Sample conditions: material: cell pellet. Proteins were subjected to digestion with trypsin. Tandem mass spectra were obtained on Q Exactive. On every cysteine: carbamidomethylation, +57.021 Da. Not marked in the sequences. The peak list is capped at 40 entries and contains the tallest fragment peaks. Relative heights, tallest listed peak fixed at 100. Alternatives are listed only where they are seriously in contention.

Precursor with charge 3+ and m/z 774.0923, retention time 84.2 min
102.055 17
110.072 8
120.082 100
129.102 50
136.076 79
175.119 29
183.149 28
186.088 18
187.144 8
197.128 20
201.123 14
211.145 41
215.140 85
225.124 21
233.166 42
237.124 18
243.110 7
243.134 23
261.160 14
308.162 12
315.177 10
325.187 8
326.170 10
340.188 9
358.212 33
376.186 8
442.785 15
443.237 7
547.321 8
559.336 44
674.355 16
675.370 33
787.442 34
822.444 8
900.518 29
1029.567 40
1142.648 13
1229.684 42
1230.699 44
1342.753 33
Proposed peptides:
* ELTYNPLFISLEIIDANAKR [99%]
Modified residues: none | Calculated monoisotopic mass: 2319.2474 Da | Intensity explained: 75% | Cleavages seen: 10 of 19 | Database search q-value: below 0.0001 | Order not fixed by the main ion series: E1-L2, T3-F8, A16-K19
Explained peaks: 102.055 -> a1, 120.082 -> F immonium, 136.076 -> Y immonium, 175.119 -> y1, 183.149 -> internal-PL-CO, 186.088 -> internal-AN, 201.123 -> internal-IS, 211.145 -> internal-PL, 215.140 -> a2, 225.124 -> b2-H2O, 233.166 -> internal-LF-CO, 243.134 -> b2, 261.160 -> internal-LF, 325.187 -> internal-NPL, 326.170 -> b3-H2O, 358.212 -> internal-PLF, 559.336 -> y5, 674.355 -> y6, 787.442 -> y7, 900.518 -> y8, 1029.567 -> y9, 1142.648 -> y10, 1229.684 -> y11, 1342.753 -> y12